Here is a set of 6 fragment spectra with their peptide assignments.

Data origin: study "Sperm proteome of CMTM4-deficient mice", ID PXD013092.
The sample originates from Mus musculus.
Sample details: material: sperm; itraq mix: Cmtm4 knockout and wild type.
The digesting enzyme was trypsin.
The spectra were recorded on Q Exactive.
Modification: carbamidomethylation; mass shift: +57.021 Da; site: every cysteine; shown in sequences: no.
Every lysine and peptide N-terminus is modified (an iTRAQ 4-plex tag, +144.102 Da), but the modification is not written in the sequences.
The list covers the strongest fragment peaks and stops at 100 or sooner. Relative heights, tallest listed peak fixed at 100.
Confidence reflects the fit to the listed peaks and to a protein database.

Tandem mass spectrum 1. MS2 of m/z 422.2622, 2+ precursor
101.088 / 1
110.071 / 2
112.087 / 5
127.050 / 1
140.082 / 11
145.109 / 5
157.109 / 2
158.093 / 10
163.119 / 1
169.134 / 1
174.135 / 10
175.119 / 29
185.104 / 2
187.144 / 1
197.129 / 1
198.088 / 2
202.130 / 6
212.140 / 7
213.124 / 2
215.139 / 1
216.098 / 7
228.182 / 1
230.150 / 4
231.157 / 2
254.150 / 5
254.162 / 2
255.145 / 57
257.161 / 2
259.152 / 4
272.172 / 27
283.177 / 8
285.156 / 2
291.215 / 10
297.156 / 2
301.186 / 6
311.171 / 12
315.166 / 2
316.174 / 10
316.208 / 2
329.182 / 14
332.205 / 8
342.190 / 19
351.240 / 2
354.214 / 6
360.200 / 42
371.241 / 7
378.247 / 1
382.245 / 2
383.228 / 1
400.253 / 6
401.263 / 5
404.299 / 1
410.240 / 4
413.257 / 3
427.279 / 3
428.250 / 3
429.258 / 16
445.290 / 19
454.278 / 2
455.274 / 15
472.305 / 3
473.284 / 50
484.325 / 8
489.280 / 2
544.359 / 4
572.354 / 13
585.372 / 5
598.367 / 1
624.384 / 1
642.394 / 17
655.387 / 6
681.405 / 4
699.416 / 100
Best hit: GGTIVPR, 0.99
Monoisotopic mass: 842.5096 Da | Precursor error: +0.3 ppm | Explained intensity: 58% | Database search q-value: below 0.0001 | Organism: Mus musculus | Measured neutral mass: 842.510 Da
Peak identities: 175.119 = y(1) +R, 272.172 = y(2) +P, 371.241 = y(3) +V, 484.325 = y(4) +I, 585.372 = y(5) +T, 642.394 = y(6) +G, 202.130 = b(1) +G, 259.152 = b(2) +G, 360.200 = b(3) +T, 473.284 = b(4) +I, 572.354 = b(5) +V, 157.109 = y(1)-18, 158.093 = y(1)-17, 254.162 = y(2)-18, 255.145 = y(2)-17, 354.214 = y(3)-17, 624.384 = y(6)-18, 342.190 = b(3)-18, 455.274 = b(4)-18, 174.135 = a(1), 231.157 = a(2), 332.205 = a(3), 445.290 = a(4), 544.359 = a(5), 413.257 = precursor-18^2, 169.134 = internal VP-28, 187.144 = internal TI-28, 197.129 = internal VP, 215.139 = internal TI, 112.087 = immonium R-17, 145.109 = intact tag

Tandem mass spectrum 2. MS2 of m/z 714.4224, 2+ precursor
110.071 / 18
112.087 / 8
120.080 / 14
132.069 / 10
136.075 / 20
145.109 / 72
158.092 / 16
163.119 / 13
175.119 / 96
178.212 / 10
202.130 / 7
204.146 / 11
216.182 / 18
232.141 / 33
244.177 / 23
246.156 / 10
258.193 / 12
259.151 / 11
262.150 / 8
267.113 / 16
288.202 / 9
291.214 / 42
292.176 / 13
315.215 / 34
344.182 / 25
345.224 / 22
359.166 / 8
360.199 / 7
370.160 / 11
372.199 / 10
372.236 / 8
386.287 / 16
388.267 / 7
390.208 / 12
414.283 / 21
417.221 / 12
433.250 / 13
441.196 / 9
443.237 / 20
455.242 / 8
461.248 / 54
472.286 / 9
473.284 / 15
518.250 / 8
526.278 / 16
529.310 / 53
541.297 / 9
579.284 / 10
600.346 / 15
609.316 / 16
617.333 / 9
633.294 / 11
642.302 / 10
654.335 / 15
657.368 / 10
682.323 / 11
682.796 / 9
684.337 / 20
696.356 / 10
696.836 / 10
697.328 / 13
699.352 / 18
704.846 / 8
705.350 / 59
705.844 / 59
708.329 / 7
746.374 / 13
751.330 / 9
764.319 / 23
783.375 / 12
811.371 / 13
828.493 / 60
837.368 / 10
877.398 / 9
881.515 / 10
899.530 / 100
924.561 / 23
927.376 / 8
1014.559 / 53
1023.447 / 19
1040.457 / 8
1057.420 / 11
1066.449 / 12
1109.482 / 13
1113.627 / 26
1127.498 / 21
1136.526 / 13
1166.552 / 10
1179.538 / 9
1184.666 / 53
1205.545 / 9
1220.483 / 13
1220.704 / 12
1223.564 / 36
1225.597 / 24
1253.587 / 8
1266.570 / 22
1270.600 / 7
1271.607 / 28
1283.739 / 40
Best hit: VAVDAPVSSVALR, 0.99
Monoisotopic mass: 1426.8266 Da | Precursor error: +2.6 ppm | Explained intensity: 35% | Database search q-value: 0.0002 | Organism: Mus musculus | Measured neutral mass: 1426.830 Da
Peak identities: 175.119 = y(1) +R, 288.202 = y(2) +L, 828.493 = y(8), 899.530 = y(9) +A, 1014.559 = y(10) +D, 1113.627 = y(11) +V, 1184.666 = y(12) +A, 244.177 = b(1) +V, 315.215 = b(2) +A, 414.283 = b(3) +V, 529.310 = b(4) +D, 600.346 = b(5) +A, 158.092 = y(1)-17, 881.515 = y(9)-18, 216.182 = a(1), 386.287 = a(3), 541.297 = internal PVSSVA, 112.087 = immonium R-17, 145.109 = intact tag

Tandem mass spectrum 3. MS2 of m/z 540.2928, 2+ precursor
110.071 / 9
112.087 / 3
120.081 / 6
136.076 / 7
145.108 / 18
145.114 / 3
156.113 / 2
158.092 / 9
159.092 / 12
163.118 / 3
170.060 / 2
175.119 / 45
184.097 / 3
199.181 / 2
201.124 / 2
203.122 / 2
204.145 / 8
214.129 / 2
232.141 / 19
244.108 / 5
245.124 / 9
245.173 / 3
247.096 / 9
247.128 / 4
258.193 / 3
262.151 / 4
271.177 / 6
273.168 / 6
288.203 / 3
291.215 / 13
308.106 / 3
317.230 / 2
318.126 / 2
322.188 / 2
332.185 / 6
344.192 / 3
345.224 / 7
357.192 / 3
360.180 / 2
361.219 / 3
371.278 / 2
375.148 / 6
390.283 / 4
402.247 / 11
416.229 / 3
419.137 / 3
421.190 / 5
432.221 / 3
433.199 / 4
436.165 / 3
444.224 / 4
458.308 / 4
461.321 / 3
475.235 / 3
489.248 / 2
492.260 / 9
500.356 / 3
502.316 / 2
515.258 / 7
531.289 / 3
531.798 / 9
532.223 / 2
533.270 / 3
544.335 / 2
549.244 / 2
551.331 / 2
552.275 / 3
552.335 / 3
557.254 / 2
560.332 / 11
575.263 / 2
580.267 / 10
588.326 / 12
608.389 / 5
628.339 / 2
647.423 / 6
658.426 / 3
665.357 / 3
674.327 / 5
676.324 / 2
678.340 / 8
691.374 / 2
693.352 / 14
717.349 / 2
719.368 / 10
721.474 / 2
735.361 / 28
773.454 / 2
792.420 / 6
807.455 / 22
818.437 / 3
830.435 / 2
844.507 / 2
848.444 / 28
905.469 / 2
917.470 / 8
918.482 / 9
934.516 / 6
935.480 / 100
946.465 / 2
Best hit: SLGWMVSR, 0.99
Monoisotopic mass: 1078.5715 Da | Precursor error: -0.5 ppm | Explained intensity: 42% | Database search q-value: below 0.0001 | Organism: Mus musculus | Measured neutral mass: 1078.571 Da
Peak identities: 175.119 = y(1) +R, 262.151 = y(2) +S, 361.219 = y(3) +V, 492.260 = y(4) +M, 678.340 = y(5) +W, 735.361 = y(6) +G, 848.444 = y(7) +L, 232.141 = b(1) +S, 345.224 = b(2) +L, 402.247 = b(3) +G, 588.326 = b(4) +W, 719.368 = b(5) +M, 818.437 = b(6) +V, 905.469 = b(7) +S, 158.092 = y(1)-17, 245.124 = y(2)-17, 344.192 = y(3)-17, 475.235 = y(4)-17, 717.349 = y(6)-18, 830.435 = y(7)-18, 204.145 = a(1), 317.230 = a(2), 560.332 = a(4), 691.374 = a(5), 531.289 = precursor-18^2, 357.192 = internal LGW, 375.148 = internal GWM, 112.087 = immonium R-17, 159.092 = immonium W, 145.108 = intact tag

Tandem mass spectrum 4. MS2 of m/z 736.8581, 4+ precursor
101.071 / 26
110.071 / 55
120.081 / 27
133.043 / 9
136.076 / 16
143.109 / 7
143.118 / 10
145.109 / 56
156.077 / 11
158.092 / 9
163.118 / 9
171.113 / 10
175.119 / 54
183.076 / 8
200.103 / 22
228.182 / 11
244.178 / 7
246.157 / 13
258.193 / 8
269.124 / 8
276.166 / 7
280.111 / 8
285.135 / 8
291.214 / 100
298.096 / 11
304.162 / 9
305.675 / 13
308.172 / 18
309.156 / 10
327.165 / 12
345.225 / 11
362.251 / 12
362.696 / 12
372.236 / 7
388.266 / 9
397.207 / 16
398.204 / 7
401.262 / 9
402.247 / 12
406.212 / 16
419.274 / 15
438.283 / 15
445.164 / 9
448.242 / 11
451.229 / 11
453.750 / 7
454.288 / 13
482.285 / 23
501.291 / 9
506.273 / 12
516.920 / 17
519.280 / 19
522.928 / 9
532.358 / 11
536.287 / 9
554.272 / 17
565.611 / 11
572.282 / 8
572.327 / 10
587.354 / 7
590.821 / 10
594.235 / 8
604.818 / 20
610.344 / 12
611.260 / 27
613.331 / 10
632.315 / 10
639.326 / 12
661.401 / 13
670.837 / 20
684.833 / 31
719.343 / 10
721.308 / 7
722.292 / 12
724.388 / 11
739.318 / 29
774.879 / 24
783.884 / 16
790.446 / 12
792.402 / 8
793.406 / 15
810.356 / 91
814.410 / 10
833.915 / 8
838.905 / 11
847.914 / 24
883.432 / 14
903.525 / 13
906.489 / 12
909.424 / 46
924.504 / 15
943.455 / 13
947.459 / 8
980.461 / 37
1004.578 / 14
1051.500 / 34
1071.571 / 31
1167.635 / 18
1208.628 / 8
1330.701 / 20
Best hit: TVHQNSIFHCPTQAQAAVAQCFER, 0.99
Monoisotopic mass: 2943.3990 Da | Precursor error: +1.5 ppm | Explained intensity: 63% | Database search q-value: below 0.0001 | Organism: Mus musculus | Measured neutral mass: 2943.403 Da
Peak identities: 175.119 = y(1) +R, 304.162 = y(2) +E, 451.229 = y(3) +F, 611.260 = y(4) +C, 739.318 = y(5) +Q, 810.356 = y(6) +A, 909.424 = y(7) +V, 980.461 = y(8) +A, 1051.500 = y(9) +A, 246.157 = b(1) +T, 345.225 = b(2) +V, 482.285 = b(3) +H, 610.344 = b(4) +Q, 305.675 = b(4)^2, 724.388 = b(5) +N, 362.696 = b(5)^2, 406.212 = b(6)^2 +S, 924.504 = b(7) +I, 1071.571 = b(8) +F, 536.287 = b(8)^2, 1208.628 = b(9) +H, 604.818 = b(9)^2, 684.833 = b(10)^2 +C, 783.884 = b(12)^2 +PT, 522.928 = b(12)^3, 847.914 = b(13)^2 +Q, 565.611 = b(13)^3, 883.432 = b(14)^2 +A, 947.459 = b(15)^2 +Q, 158.092 = y(1)-17, 594.235 = y(4)-17, 721.308 = y(5)-18, 722.292 = y(5)-17, 793.406 = b(6)-18, 397.207 = b(6)-18^2, 906.489 = b(7)-18, 453.750 = b(7)-18^2, 774.879 = b(12)-18^2, 838.905 = b(13)-18^2, 454.288 = a(3), 143.118 = internal AV-28, 171.113 = internal AV, 200.103 = internal QA, 285.135 = internal FH, 298.096 = internal HC, 309.156 = internal PTQ-18, 327.165 = internal PTQ, 398.204 = internal PTQA, 445.164 = internal FHC, 101.071 = immonium Q, 110.071 = immonium H, 120.081 = immonium F, 133.043 = immonium C(cam), 145.109 = intact tag

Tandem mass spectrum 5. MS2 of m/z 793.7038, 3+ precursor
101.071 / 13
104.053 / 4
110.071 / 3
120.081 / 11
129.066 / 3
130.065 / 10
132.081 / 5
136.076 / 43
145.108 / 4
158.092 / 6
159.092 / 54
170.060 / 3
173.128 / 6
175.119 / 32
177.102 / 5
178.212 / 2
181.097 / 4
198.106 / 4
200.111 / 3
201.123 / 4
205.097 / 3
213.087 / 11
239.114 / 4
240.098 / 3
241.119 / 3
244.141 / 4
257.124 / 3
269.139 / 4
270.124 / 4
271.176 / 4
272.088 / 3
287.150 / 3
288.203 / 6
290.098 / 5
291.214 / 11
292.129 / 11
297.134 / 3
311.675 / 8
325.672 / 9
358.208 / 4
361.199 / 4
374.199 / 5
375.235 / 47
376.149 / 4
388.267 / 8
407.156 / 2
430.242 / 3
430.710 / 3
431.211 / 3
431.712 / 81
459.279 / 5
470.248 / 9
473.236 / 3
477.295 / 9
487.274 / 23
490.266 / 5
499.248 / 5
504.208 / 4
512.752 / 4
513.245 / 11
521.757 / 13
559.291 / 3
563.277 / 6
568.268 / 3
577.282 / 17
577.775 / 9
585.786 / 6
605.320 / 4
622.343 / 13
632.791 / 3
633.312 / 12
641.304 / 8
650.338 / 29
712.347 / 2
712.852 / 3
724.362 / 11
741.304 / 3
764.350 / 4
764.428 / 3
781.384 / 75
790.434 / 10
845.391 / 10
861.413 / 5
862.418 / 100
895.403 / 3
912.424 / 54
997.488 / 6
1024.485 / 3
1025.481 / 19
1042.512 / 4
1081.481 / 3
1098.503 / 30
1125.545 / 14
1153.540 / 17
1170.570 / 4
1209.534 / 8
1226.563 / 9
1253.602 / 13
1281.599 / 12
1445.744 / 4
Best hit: RGEYPDYQQWMGFSDSIR, 0.99
Monoisotopic mass: 2378.0872 Da | Precursor error: +1.0 ppm | Explained intensity: 80% | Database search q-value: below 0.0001 | Measured neutral mass: 2378.090 Da
Peak identities: 175.119 = y(1) +R, 288.203 = y(2) +I, 375.235 = y(3) +S, 490.266 = y(4) +D, 724.362 = y(6) +FS, 781.384 = y(7) +G, 912.424 = y(8) +M, 1098.503 = y(9) +W, 1226.563 = y(10) +Q, 487.274 = b(3) +RGE, 244.141 = b(3)^2, 650.338 = b(4) +Y, 325.672 = b(4)^2, 374.199 = b(5)^2 +P, 862.418 = b(6) +D, 431.712 = b(6)^2, 1025.481 = b(7) +Y, 513.245 = b(7)^2, 1153.540 = b(8) +Q, 1281.599 = b(9) +Q, 641.304 = b(9)^2, 158.092 = y(1)-17, 271.176 = y(2)-17, 358.208 = y(3)-17, 473.236 = y(4)-17, 764.350 = y(7)-17, 895.403 = y(8)-17, 1081.481 = y(9)-17, 1209.534 = y(10)-17, 470.248 = b(3)-17, 633.312 = b(4)-17, 845.391 = b(6)-17, 568.268 = b(8)-18^2, 632.791 = b(9)-17^2, 459.279 = a(3), 622.343 = a(4), 997.488 = a(7), 1125.545 = a(8), 1253.602 = a(9), 173.128 = internal SI-28, 177.102 = internal GF-28, 201.123 = internal SI, 205.097 = internal GF, 213.087 = internal PD, 257.124 = internal QQ, 272.088 = internal SDS-18, 290.098 = internal SDS, 292.129 = internal YQ, 376.149 = internal YPD, 407.156 = internal DYQ, 504.208 = internal PDYQ, 101.071 = immonium Q, 104.053 = immonium M, 120.081 = immonium F, 136.076 = immonium Y, 159.092 = immonium W, 145.108 = intact tag

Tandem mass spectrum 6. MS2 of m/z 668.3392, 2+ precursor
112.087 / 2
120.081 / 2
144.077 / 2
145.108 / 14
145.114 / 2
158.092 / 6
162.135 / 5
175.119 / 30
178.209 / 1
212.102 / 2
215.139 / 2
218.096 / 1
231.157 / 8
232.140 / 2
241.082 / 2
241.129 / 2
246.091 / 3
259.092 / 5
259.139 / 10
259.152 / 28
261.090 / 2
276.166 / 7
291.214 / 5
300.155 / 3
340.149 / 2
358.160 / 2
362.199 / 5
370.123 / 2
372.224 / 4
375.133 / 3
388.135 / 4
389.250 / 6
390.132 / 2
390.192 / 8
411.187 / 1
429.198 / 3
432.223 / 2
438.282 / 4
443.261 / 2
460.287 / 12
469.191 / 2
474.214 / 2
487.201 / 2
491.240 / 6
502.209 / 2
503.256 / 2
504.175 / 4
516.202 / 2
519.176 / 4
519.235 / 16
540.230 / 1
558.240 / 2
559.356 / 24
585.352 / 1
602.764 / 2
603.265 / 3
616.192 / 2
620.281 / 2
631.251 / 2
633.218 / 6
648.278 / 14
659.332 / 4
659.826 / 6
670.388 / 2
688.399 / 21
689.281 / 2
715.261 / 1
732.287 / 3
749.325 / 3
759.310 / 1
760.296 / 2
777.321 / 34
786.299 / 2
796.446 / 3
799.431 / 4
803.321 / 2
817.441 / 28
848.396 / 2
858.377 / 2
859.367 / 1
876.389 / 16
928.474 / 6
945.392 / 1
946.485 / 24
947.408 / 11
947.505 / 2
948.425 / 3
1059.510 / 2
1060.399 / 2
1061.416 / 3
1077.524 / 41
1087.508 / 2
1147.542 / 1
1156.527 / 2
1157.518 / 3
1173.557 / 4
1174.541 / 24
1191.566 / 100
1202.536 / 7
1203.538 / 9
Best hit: NMEEEVAITR, 0.99
Monoisotopic mass: 1334.6622 Da | Precursor error: +1.2 ppm | Explained intensity: 64% | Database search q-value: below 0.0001 | Organism: Mus musculus | Measured neutral mass: 1334.664 Da
Peak identities: 175.119 = y(1) +R, 276.166 = y(2) +T, 389.250 = y(3) +I, 460.287 = y(4) +A, 559.356 = y(5) +V, 688.399 = y(6) +E, 817.441 = y(7) +E, 946.485 = y(8) +E, 1077.524 = y(9) +M, 259.152 = b(1) +N, 390.192 = b(2) +M, 519.235 = b(3) +E, 648.278 = b(4) +E, 777.321 = b(5) +E, 876.389 = b(6) +V, 158.092 = y(1)-17, 259.139 = y(2)-17, 372.224 = y(3)-17, 443.261 = y(4)-17, 670.388 = y(6)-18, 799.431 = y(7)-18, 928.474 = y(8)-18, 1059.510 = y(9)-18, 502.209 = b(3)-17, 631.251 = b(4)-17, 759.310 = b(5)-18, 760.296 = b(5)-17, 858.377 = b(6)-18, 859.367 = b(6)-17, 231.157 = a(1), 362.199 = a(2), 491.240 = a(3), 620.281 = a(4), 749.325 = a(5), 848.396 = a(6), 659.332 = precursor-18^2, 659.826 = precursor-17^2, 215.139 = internal IT, 241.082 = internal EE-18, 259.092 = internal EE, 261.090 = internal ME, 300.155 = internal EVA, 340.149 = internal EEV-18, 358.160 = internal EEV, 370.123 = internal EEE-18, 388.135 = internal EEE, 390.132 = internal MEE, 429.198 = internal EEVA, 487.201 = internal EEEV, 519.176 = internal MEEE, 112.087 = immonium R-17, 145.108 = intact tag